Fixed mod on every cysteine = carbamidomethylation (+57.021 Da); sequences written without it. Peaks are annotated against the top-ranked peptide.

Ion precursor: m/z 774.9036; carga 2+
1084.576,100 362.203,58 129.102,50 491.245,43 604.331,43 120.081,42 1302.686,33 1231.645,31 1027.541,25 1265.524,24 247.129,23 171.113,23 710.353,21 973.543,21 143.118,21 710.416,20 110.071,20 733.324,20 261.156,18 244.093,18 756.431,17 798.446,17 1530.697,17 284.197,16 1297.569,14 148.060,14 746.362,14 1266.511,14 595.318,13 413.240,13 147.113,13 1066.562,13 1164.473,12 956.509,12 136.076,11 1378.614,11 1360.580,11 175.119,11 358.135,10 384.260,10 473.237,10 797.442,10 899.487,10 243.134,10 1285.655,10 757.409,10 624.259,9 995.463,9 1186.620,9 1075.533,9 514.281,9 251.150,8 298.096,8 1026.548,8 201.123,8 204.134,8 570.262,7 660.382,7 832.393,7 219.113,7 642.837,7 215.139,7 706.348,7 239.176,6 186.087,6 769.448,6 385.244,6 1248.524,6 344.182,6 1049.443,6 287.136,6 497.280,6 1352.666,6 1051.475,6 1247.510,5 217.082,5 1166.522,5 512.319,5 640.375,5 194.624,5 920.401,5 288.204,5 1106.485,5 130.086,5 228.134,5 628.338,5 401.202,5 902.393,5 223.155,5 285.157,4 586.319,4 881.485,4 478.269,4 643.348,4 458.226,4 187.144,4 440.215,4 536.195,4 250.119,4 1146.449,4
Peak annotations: y1 +E (148.060), y2 +V (247.129), b4 (384.260), b5 +Q (512.319), b6 +Q (640.375), b8 +GT (798.446), b9 +T (899.487), b10 +G (956.509), b11 +Q (1084.576), b12 +F (1231.645), b13 +A (1302.686), b9-18 (881.485), b11-18 (1066.562), b13-17 (1285.655), b13-18(2+) (642.837), int GVQ (285.157), int QGT (287.136), imm(F) (120.081)
Top candidate: KVGVQQGTTGQFAVE, probability 99%
Chemical formula: C67H109N19O23 | Calculated mass: 1547.7944 Da | Precursor error: -1.1 ppm | Backbone bonds with an ion: 10 of 14 | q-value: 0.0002 | Measured neutral mass: 1547.793 Da | Stretches of unproven order: K1-V4, G7-T8

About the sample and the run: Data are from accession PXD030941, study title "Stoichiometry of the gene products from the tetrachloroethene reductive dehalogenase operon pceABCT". Protease for the digest: trypsin. Instrument for these spectra: Orbitrap Exploris 480.